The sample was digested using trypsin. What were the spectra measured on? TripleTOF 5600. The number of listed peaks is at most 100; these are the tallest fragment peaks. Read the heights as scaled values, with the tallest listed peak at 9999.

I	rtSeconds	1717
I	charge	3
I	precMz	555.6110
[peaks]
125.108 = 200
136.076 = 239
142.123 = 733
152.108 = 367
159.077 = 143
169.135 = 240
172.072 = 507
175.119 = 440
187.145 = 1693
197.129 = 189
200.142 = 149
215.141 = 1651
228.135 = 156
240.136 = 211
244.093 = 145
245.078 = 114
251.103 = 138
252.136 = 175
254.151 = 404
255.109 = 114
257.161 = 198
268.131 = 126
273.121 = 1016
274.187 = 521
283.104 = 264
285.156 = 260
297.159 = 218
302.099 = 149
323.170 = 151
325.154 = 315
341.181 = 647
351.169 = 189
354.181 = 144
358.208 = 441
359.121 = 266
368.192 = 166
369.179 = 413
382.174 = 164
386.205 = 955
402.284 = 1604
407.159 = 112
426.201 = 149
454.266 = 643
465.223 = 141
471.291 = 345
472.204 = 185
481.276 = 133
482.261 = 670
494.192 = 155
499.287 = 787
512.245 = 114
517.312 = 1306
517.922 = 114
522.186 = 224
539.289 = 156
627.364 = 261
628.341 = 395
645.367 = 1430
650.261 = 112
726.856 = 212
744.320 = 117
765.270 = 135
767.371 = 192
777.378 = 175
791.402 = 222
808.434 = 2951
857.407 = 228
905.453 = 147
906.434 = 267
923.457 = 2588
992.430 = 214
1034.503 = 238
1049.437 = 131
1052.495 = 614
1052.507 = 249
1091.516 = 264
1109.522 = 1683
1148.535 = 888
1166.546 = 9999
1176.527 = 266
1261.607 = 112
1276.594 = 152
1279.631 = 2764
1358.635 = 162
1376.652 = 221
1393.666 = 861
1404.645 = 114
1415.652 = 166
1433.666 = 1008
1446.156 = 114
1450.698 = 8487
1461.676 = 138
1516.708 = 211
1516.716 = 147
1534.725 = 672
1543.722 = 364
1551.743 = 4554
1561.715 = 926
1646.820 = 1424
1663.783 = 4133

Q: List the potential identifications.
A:
  LTGNLGGEDYQDKVR - 0.99

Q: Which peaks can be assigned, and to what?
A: y1 175.119, y2 274.187, y3 402.284, y4 517.312, y5 645.367, y6 808.434, y7 923.457, y8 1052.495, y9 1109.522, y10 1166.546, y11 1279.631, y12 1393.666, y13 1450.698, y14 1551.743, y14³⁺ 517.922, b2 215.141, b4 386.205, b5 499.287, b9 857.407, b11 1148.535, y2-NH3 257.161, y5-H2O 627.364, y5-NH3 628.341, y6-NH3 791.402, y7-H2O 905.453, y7-NH3 906.434, y8-H2O 1034.503, y9-H2O 1091.516, y11-H2O 1261.607, y12-NH3 1376.652, y13-NH3 1433.666, y14-NH3 1534.725, y14-H2O²⁺ 767.371, b2-H2O 197.129, b3-H2O 254.151, b4-H2O 368.192, b4-NH3 369.179, b5-H2O 481.276, b5-NH3 482.261, b6-NH3 539.289, a2 187.145, a4 358.208, a5 471.291, TG internal 159.077, GN internal 172.072, NL-CO internal 200.142, NL internal 228.135, QD internal 244.093, ED internal 245.078, TGN-H2O internal 255.109, TGN internal 273.121, GNL internal 285.156, GED internal 302.099, GGED internal 359.121, DYQ internal 407.159, DYQD internal 522.186, Imm-Y 136.076